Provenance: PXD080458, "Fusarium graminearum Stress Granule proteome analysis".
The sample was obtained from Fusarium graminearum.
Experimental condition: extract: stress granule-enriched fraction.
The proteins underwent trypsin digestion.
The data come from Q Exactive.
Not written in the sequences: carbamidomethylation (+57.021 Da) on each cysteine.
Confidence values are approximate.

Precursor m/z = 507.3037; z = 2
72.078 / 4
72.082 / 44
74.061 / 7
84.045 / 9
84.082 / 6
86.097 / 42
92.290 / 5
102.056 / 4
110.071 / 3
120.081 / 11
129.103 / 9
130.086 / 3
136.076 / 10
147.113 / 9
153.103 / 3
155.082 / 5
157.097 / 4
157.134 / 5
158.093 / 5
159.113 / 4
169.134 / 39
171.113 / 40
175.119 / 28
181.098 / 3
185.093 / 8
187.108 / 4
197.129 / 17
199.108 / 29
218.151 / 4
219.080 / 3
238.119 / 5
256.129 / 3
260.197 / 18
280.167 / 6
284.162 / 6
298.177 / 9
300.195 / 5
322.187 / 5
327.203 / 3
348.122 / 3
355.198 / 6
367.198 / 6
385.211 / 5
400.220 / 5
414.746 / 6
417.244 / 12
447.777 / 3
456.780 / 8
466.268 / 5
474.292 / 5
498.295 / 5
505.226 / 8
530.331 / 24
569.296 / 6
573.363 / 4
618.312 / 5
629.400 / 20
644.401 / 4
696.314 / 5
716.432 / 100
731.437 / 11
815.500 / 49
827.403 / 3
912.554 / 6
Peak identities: {"175.119": "y(1) +R", "417.244": "y(3) +LE", "530.331": "y(4) +I", "629.400": "y(5) +V", "716.432": "y(6) +S", "815.500": "y(7) +V", "912.554": "y(8) +P", "456.780": "y(8)^2", "199.108": "b(2) +TP", "298.177": "b(3) +V", "385.211": "b(4) +S", "158.093": "y(1)-NH3", "400.220": "y(3)-NH3", "447.777": "y(8)-H2O^2", "181.098": "b(2)-H2O", "280.167": "b(3)-H2O", "367.198": "b(4)-H2O", "466.268": "b(5)-H2O", "74.061": "a(1)", "171.113": "a(2)", "498.295": "precursor-H2O^2", "159.113": "internal VS-CO", "169.134": "internal PV-CO", "187.108": "internal VS", "197.129": "internal PV", "284.162": "internal PVS", "300.195": "internal SVI", "72.082": "Imm-V", "84.045": "Imm-E-H2O", "86.097": "Imm-L/I", "102.056": "Imm-E"}
ID: TPVSVILER
Certainty: confident, 99%
Alternatives: none
PTMs: none; Error: +1.1 ppm; Share of listed intensity explained: 74%; Backbone bonds with an ion: 7 of 8; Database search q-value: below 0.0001; Precursor neutral mass: 1012.593 Da; Residues whose order the peaks leave open: L7-E8